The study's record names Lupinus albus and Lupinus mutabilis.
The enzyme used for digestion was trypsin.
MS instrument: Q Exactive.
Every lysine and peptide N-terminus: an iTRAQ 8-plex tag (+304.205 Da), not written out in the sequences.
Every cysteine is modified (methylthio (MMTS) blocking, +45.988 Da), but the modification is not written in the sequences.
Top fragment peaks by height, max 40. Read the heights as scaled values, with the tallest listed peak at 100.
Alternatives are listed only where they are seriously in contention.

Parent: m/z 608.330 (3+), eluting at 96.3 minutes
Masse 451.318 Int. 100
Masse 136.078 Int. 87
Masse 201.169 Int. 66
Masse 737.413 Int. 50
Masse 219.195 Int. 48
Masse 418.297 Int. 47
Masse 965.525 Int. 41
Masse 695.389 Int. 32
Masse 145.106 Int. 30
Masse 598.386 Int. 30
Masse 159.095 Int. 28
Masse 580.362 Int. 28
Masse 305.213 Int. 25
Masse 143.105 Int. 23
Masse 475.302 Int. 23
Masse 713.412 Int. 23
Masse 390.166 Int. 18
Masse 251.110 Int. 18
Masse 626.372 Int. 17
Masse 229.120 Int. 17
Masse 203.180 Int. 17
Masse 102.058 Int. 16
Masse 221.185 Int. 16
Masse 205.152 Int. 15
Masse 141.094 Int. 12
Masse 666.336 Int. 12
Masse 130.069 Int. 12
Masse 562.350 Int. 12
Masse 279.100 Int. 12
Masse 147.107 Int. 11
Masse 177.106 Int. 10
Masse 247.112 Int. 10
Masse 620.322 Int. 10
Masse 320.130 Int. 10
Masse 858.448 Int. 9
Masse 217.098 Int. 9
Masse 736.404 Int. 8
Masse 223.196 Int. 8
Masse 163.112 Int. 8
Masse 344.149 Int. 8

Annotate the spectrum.
- 451.32: y1
- 580.36: y2
- 695.39: y3
- 858.45: y4
- 418.30: b1
- 737.41: b4
- 965.53: b6
- 562.35: y2-H2O
- 229.12: DL internal
- 279.10: DY internal
- 136.08: Y immonium
- 305.21: tag ion

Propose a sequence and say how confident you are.
#1 IGFDLDYDEK, near certain, 99%

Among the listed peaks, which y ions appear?
y1, y2, y3 and y4.

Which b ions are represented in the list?
b1, b4 and b6.